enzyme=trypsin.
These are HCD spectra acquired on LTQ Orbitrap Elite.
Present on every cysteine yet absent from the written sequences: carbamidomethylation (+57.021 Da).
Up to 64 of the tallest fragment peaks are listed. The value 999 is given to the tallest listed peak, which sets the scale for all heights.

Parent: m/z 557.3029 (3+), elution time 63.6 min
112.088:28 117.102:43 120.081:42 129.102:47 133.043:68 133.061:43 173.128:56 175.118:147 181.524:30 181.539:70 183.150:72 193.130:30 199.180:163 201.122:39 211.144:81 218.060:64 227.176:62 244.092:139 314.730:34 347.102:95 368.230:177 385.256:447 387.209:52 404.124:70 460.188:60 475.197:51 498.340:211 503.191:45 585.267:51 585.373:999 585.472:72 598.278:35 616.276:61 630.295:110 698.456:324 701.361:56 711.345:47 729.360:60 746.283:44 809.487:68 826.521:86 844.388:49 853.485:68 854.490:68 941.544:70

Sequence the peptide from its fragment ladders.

Since the precursor at m/z 557.3029 has charge 3+, its neutral mass is 1668.887 Da.

The y ladder begins at 19.018 (water plus a proton) and is read from the C-terminus:
y1 175.118: +156.100 = R
y3 385.256: +210.138 = a gap consistent with L/I + P
y4 498.340: +113.084 = L/I
y5 585.373: +87.033 = S
y6 698.456: +113.083 = L/I
y7 826.521: +128.065 = Q
y8 941.544: +115.023 = D
Remainder from the last y ion to MH+: 728.35 = an open gap

Beginning at a proton (1.007), read the b ions from the N-terminus:
b2 227.176: +226.169 = tentatively L/I + L/I
b3 387.209: +160.033 = C(+57.02)
b(n) 630.295: +243.086 = a gap consistent with D + Q, or E + N, or G + W
b(n) 729.360: +99.065 = V
b(n) 844.388: +115.028 = D

What the steps support is [gap 226.169]C[gap 243.086]VDQLSL[gap 210.138]R; they leave the rest open. Mass does not tell L from I, so L stands for either.

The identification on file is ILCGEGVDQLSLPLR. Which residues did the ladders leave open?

IL weighs 226.168, for the gap of 226.169.
GEG weighs 243.086, for the gap of 243.086.
PL weighs 210.137, for the gap of 210.138.
Total: 1668.887 Da calculated, 1668.887 Da from the precursor.

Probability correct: 0.99
Labelled peaks: 112.088 is imm. R-NH3, 133.043 is imm. C(cam), 173.128 is internal LS-CO, 175.118 is y1, 183.150 is internal LP-CO, 193.130 is y3++, 199.180 is a2, 201.122 is internal LS, 211.144 is internal LP, 218.060 is internal CG, 227.176 is b2, 244.092 is internal DQ, 347.102 is internal CGE, 368.230 is y3-NH3, 385.256 is y3, 387.209 is b3, 404.124 is internal CGEG, 460.188 is internal LCGE, 498.340 is y4, 585.373 is y5, 630.295 is b6, 698.456 is y6, 711.345 is b7-H2O, 729.360 is b7, 809.487 is y7-NH3, 826.521 is y7, 844.388 is b8, 941.544 is y8